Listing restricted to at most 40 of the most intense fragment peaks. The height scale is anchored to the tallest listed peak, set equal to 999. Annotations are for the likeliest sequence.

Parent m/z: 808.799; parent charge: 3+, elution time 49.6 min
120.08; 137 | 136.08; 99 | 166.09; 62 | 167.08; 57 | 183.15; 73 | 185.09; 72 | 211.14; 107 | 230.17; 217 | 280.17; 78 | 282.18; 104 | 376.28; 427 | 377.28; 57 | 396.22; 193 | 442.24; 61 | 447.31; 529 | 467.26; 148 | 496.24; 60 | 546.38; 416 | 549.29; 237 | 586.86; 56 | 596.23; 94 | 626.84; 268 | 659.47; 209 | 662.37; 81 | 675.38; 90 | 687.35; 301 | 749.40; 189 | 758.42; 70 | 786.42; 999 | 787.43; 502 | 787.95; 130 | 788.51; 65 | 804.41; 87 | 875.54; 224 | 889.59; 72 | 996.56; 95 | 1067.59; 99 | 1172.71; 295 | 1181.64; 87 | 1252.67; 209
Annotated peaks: 376.28: y1 +K[TMT6plex], 447.31: y2 +A, 546.38: y3 +V, 659.47: y4 +L, 788.51: y5 +E, 875.54: y6 +S, 1172.71: y9 +PSI, 586.86: y9++, 687.35: b4, 786.42: b5 +V, 996.56: b7 +PL, 1067.59: b8 +A, 1181.64: b9 +N, 1252.67: b10 +A, 758.42: a5, 167.08: int PS-H2O, 183.15: int PL-CO, 185.09: int PS, 211.14: int PL, 282.18: int PLA, 396.22: int PLAN, 467.26: int PLANA, 230.17: intact tag
Leading candidate: [TMT6plex]-DVNEVPLANAPSISELVAK[TMT6plex]
Certainty: 99%
Mods: a TMT 6/10/11-plex tag on the N-terminus and a TMT 6/10/11-plex tag on K19
Calculated mass: 2423.3677 Da
Backbone bonds with an ion: 12 of 18
Measured neutral mass: 2423.375 Da
Order not fixed by the main ion series: D1-E4, P6-L7, P11-I13

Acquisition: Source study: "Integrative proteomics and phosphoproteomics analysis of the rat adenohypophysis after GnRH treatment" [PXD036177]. The sample was prepared from Rattus norvegicus. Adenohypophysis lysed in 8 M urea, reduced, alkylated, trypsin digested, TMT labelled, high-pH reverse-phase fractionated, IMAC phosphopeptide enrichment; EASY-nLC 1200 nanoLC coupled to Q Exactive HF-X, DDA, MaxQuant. The sample: material: adenohypophysis; multiplexed conditions: negative control and GnRH (gonadorelin) treated. The proteins underwent trypsin digestion. These are HCD spectra.